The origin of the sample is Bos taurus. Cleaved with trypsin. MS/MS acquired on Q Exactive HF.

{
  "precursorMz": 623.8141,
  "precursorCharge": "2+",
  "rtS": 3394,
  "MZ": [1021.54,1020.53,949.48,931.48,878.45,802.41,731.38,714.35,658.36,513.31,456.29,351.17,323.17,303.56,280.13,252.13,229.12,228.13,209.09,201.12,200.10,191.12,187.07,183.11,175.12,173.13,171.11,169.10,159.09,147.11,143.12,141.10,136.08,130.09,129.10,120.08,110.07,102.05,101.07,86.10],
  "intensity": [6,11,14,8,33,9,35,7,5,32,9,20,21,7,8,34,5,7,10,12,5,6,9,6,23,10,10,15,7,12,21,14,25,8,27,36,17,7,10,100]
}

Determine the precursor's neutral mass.
That works out to 1245.614 Da: (m/z − 1.00728) × 2.

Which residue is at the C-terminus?
Arginine, i.e. R.

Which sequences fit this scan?
EPAAFW[Dioxidation]GPLAR - 90%

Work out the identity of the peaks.
y1 +R: 175.12
y4 +PLA: 456.29
y5 +G: 513.31
y6 +W[Dioxidation]: 731.38
y7 +F: 878.45
y9 +AA: 1020.53
b2-H2O: 209.09
b3-H2O: 280.13
b4-H2O: 351.17
a1: 102.05
internal-PA-CO: 141.10
internal-PA: 169.10
imm L/I: 86.10
imm F: 120.08
imm W: 159.09

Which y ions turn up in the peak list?
y1, y4, y5, y6, y7 and y9.

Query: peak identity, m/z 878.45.
At m/z 878.45 the ion is y7, which denotes the last 7 residues (FWGPLAR), charge 1+.

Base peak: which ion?
The peak at m/z 86.10 comes from imm L/I, that is, the immonium ion of leucine or isoleucine.